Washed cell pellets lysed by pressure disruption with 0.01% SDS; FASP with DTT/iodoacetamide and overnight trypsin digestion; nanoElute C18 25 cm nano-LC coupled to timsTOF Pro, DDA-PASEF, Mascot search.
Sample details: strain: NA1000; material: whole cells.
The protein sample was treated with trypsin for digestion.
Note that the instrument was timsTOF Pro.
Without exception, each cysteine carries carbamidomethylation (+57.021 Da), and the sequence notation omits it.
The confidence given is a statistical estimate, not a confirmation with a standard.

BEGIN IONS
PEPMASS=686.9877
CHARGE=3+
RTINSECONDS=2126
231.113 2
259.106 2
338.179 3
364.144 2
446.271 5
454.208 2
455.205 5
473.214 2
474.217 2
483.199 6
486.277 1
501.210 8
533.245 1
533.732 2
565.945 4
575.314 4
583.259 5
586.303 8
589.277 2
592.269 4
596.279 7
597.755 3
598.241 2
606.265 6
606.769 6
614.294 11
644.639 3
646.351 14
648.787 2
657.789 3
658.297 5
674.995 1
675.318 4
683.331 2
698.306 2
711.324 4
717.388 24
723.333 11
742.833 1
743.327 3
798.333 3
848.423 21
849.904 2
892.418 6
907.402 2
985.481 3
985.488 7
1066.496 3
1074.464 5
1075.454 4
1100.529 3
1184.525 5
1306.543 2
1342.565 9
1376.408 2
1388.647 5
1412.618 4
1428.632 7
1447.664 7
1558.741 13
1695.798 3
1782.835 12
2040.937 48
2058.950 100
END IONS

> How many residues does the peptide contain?
The peptide is 19 residues long.

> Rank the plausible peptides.
EFSHLGASMNHMAAELSAR, 0.99

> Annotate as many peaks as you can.
mz,ion
259.11,b2-H2O
338.18,int(SHL)
446.27,y4
473.21,a4
483.20,b4-H2O
501.21,b4
575.31,y5
596.28,b5-H2O
597.76,b11-NH3 2+
606.27,b11 2+
606.77,b11 2+ iso1
614.29,b5
646.35,y6
717.39,y7
723.33,y14 2+
798.33,b15-H2O 2+
848.42,y8
907.40,b17 2+
985.49,y9
1074.46,b10
1342.57,b12
1388.65,y13
1428.63,y14-NH3
1558.74,y15
1695.80,y16
1782.84,y17
2058.95,parent

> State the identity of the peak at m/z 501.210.
That peak, m/z 501.210, is b4: the first 4 residues (EFSH), charge 1+.

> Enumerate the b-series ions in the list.
b4, b5, b10, b11, b12 and b17.

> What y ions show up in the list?
y4, y5, y6, y7, y8, y9, y13, y14, y15, y16 and y17.

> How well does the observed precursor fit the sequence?
Against the calculated m/z of 686.9877, the error is +0.1 ppm.